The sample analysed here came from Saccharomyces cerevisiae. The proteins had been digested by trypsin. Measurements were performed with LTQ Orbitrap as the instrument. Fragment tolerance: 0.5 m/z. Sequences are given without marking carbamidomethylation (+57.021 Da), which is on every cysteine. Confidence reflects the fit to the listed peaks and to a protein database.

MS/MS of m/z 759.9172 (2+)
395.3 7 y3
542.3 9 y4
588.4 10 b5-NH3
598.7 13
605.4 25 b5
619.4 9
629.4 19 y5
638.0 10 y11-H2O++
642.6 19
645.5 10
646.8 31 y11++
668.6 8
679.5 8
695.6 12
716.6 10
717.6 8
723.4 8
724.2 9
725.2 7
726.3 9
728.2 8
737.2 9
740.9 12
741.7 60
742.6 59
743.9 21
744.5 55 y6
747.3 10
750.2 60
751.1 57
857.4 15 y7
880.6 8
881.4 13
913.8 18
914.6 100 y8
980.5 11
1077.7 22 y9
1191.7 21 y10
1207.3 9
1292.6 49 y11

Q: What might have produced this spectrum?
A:
  IITNYGIDSFTLR(+6) (99%)

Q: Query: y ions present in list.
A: y3, y4, y5, y6, y7, y8, y9, y10 and y11.

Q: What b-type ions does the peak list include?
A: b5.

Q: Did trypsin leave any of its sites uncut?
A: Zero missed sites.